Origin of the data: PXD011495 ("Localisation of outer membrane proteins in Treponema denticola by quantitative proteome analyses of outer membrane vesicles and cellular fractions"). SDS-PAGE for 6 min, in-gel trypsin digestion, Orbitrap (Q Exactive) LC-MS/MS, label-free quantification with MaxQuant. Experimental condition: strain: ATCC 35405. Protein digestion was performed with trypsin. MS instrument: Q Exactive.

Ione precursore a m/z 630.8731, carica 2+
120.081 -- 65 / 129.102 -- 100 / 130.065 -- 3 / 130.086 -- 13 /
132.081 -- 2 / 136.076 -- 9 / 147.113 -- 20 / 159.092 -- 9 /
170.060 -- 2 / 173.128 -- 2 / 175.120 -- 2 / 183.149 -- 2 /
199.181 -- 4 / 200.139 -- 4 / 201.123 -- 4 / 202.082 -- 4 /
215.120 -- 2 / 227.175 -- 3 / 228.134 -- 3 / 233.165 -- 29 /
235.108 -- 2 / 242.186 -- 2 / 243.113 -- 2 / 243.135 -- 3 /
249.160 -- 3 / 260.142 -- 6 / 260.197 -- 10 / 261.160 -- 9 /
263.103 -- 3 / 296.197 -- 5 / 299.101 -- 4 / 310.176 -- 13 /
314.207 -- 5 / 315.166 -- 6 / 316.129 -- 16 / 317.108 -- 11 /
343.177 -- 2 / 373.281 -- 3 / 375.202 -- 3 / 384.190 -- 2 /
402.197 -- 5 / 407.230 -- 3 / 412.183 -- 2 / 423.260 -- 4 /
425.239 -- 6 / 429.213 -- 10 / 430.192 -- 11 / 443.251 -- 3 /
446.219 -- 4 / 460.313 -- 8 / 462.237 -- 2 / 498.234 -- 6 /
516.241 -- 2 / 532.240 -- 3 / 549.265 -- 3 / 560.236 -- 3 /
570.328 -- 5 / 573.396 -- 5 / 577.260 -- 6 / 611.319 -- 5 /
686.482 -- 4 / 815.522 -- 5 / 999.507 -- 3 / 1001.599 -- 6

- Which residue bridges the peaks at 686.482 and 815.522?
  Gap 129.040: glutamate (E), residue mass 129.043.

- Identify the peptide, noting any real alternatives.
  1. MKWEIISILK (prob. 0.99)

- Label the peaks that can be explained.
  147.113: y(1), 260.197: y(2), 373.281: y(3), 460.313: y(4), 573.396: y(5), 686.482: y(6), 815.522: y(7), 1001.599: y(8), 260.142: b(2), 446.219: b(3), 129.102: y(1)-H2O, 130.086: y(1)-NH3, 242.186: y(2)-H2O, 243.113: b(2)-NH3, 159.092: imm(W)